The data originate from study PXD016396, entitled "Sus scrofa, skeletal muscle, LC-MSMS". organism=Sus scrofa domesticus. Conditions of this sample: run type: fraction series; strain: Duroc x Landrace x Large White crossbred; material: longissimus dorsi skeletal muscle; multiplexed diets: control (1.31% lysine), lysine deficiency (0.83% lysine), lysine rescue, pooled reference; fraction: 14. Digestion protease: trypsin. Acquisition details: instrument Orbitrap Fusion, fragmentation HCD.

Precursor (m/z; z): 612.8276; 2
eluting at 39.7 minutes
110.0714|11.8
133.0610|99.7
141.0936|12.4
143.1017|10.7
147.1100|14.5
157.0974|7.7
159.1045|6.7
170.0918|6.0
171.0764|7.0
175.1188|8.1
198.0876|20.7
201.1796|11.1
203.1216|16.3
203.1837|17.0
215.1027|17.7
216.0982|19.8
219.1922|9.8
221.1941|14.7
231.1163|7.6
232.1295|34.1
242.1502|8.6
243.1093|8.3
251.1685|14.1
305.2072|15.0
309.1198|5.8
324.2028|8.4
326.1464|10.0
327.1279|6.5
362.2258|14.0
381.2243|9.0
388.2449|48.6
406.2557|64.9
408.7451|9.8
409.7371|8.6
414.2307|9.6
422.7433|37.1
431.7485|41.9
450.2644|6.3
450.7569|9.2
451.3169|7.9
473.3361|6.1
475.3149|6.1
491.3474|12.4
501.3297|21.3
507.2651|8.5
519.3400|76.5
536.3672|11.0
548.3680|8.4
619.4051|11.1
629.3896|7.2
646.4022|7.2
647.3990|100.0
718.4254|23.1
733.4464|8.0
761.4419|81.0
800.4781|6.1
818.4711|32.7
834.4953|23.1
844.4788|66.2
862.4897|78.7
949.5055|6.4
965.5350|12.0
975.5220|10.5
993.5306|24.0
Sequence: (itraq8)-TLQNTMVN
Confidence: 99%
Mods: an iTRAQ 8-plex tag on the N-terminus
Molecular formula: C44[13C]7H89N14[15N]O17S
Calculated monoisotopic mass: 1223.6487 Da
Bonds covered: 7 of 7
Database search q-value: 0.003
Termini: one end was not made by the enzyme
Explained peaks: 133.06 is y1; 198.09 is int NT-18; 203.12 is int MV-28; 215.10 is y2-17; 216.10 is int NT; 231.12 is int MV; 232.13 is y2; 242.15 is int LQ; 243.11 is int QN; 406.26 is b1; 491.35 is a2; 501.33 is b2-18; 519.34 is b2; 619.41 is a3; 629.39 is b3-18; 647.40 is b3; 733.45 is a4; 761.44 is b4; 834.50 is a5; 844.48 is b5-18; 862.49 is b5; 965.54 is a6; 975.52 is b6-18; 993.53 is b6